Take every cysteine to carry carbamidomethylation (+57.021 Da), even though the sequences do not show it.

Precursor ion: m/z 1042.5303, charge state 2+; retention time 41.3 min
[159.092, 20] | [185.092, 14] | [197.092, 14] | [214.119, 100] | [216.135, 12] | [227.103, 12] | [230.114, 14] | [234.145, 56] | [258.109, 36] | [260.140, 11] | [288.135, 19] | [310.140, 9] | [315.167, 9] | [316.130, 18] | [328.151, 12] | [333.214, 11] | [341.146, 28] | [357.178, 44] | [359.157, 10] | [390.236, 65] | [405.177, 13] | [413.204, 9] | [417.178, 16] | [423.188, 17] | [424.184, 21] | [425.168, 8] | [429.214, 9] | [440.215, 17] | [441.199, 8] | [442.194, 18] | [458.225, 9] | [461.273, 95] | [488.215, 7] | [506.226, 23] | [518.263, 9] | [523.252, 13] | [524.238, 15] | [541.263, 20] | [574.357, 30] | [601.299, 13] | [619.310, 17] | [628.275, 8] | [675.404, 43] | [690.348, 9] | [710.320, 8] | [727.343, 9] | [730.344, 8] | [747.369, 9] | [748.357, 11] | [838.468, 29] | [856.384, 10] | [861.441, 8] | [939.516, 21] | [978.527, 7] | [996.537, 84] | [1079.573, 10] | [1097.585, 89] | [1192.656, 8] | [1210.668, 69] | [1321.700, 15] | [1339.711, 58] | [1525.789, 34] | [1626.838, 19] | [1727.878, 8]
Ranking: {"VNE[Methyl]TTWELTGTYTIAGVSK": 0.90}
PTMs: methylation on E3
Elemental formula: C93H146N22O32
Mass error: -0.6 ppm
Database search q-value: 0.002
Protein: Lipid/polyisoprenoid-binding YceI-like domain-containing protein (Fjoh_1780, A5FJ04)
Residues: 118-136
Neutral mass: 2083.046 Da
Ions assigned: 159.092 immonium W | 197.092 b2-17 | 214.119 b2 | 216.135 y2-18 | 230.114 internal NE[Methyl]-28 | 234.145 y2 | 258.109 internal NE[Methyl] | 260.140 internal TW-28 | 288.135 internal TW | 315.167 internal AGVS | 316.130 internal WE | 333.214 y3 | 341.146 internal NE[Methyl]T-18 | 357.178 b3 | 359.157 internal NE[Methyl]T | 390.236 y4 | 417.178 internal TWE | 423.188 internal TGTY | 429.214 internal WEL | 440.215 b4-18 | 441.199 b4-17 | 458.225 b4 | 461.273 y5 | 541.263 b5-18 | 574.357 y6 | 675.404 y7 | 727.343 b6-18 | 838.468 y8 | 856.384 b7-18 | 939.516 y9 | 978.527 y10-18 | 996.537 y10 | 1079.573 y11-18 | 1097.585 y11 | 1192.656 y12-18 | 1210.668 y12 | 1321.700 y13-18 | 1339.711 y13 | 1525.789 y14 | 1626.838 y15 | 1727.878 y16

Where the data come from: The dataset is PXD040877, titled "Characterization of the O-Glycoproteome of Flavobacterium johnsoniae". Species of origin: Flavobacterium johnsoniae UW101. Experimental condition: strain: UW101; extract: SDS-PAGE gel bands, trypsin digest. Cleaved with trypsin. The instrument was Orbitrap Fusion Lumos.